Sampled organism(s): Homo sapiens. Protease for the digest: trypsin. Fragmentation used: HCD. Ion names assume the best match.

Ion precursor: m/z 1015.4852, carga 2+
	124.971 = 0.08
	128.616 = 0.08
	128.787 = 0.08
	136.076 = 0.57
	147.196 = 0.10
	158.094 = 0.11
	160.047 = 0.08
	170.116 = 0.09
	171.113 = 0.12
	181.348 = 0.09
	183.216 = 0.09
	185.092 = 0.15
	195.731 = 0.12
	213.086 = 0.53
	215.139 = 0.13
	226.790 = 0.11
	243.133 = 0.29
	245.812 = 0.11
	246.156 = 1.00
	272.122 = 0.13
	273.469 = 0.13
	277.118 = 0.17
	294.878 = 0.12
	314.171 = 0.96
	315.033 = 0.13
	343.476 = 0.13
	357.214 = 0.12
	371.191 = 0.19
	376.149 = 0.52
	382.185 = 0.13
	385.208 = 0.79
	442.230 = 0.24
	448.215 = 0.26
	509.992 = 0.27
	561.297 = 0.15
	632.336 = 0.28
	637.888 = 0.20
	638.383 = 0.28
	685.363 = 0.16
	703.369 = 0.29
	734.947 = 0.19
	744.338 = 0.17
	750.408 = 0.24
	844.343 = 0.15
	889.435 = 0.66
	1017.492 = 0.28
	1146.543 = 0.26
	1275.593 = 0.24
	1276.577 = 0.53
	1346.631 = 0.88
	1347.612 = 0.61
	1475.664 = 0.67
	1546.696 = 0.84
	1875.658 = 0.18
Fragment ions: {"y2+": 246.156, "y4+": 448.215, "y5+": 561.297, "y6+": 632.336, "y7+": 703.369, "y9+": 889.435, "y10+": 1017.492, "y11+": 1146.543, "y12+": 1275.593, "y13+": 1346.631, "y14+": 1475.664, "y15+": 1546.696, "b2+": 243.133, "b3+": 314.171, "b4+": 385.208, "y1-NH3+": 158.094, "y7-H2O+": 685.363, "a2+": 215.139, "a4+": 357.214, "int(AV)": 171.113, "int(EAA)": 272.122, "int(EAAV)": 371.191}
Candidate peptides:
1. LEAAVAEAEQ(+0.98)QGEAALSDAR 95%
Modifications: deamidation on Q10
Monoisotopic mass: 2028.9600 Da
Bonds covered: 15 of 19
Source protein: Keratin, type II cuticular Hb5 (KRT85, P78386)
Observed mass: 2028.956 Da
Order taken from the database: L1-E2, G12-E13, S17-D18, A19-R20